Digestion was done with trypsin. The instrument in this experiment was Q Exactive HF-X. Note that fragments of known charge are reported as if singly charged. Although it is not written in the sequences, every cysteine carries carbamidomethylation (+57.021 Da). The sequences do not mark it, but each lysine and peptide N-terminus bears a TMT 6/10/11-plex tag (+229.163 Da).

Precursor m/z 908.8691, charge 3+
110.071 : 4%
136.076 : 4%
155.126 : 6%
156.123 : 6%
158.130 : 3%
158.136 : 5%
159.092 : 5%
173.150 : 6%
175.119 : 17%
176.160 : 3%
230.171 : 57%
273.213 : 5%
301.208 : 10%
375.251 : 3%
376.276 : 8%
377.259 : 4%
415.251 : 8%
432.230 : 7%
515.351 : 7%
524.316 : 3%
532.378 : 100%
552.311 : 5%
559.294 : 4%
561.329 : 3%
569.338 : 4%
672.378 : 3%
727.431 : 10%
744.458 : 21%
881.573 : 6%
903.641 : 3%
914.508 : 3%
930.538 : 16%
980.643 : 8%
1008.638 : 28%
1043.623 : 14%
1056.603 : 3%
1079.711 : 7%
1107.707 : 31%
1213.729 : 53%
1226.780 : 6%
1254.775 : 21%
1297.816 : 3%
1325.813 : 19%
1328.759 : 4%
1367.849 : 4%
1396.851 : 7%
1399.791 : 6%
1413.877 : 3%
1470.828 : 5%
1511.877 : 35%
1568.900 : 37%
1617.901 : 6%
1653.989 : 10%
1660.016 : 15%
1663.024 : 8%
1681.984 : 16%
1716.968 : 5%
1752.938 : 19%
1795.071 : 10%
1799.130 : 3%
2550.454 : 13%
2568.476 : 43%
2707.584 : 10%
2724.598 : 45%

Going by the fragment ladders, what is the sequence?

The precursor ion at m/z 908.8691 carries charge 3+, so its neutral mass is 2723.585 Da.

y series, read from the C-terminus, starting from water plus a proton (19.018):
y1 175.119: +156.101 = R
y2 532.378: +357.259 = K(+229.16)
y4 744.458: +212.080 = possibly D + P
y5 930.538: +186.080 = W
y6 1043.623: +113.085 = L/I
y8 1213.729: +170.106 = possibly A + V, or G + L/I
y9 1328.759: +115.030 = D
y10 1399.791: +71.032 = A
y11 1470.828: +71.037 = A
y12 1617.901: +147.073 = F
y13 1716.968: +99.067 = V
From the last y ion to the whole peptide (MH+): 1007.62 = a gap, not read here

In the b series, reading runs from the N-terminus and begins at a proton (1.007):
b1 301.208: +300.201 = A with the terminal +229.16
b2 415.251: +114.043 = N
b3 552.311: +137.060 = H
b5 1008.638: +456.327 = possibly K(+229.16) + V
b6 1107.707: +99.069 = V
b7 1254.775: +147.068 = F
b8 1325.813: +71.038 = A
b9 1396.851: +71.038 = A
b10 1511.877: +115.026 = D
b11 1568.900: +57.023 = G
b12 1681.984: +113.084 = L/I
b13 1795.071: +113.087 = L/I

Combined: ANH{456.327}VFAADGLLW{212.080}KR. These steps give only the mass of each gap. Leu and Ile weigh the same, so both are written L.

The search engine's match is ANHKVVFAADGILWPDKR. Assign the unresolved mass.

K[TMT6plex]V accounts for the 456.327 gap (calc. 456.326).
PD accounts for the 212.080 gap (calc. 212.080).
Total: 2723.584 Da calculated, 2723.585 Da from the precursor.

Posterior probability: 99%
Marked peaks: 175.119 is y1; 532.378 is y2; 744.458 is y4; 930.538 is y5; 1043.623 is y6; 1213.729 is y8; 1328.759 is y9; 1399.791 is y10; 1470.828 is y11; 1617.901 is y12; 1716.968 is y13; 301.208 is b1; 415.251 is b2; 552.311 is b3; 1008.638 is b5; 1107.707 is b6; 1254.775 is b7; 1325.813 is b8; 1396.851 is b9; 1511.877 is b10; 1568.900 is b11; 1681.984 is b12; 1795.071 is b13; 515.351 is y2-NH3; 727.431 is y4-NH3; 273.213 is a1; 524.316 is a3; 980.643 is a5; 1079.711 is a6; 1226.780 is a7; 1297.816 is a8; 1653.989 is a12; 2724.598 is precursor; 110.071 is Imm-H; 159.092 is Imm-W; 230.171 is whole tag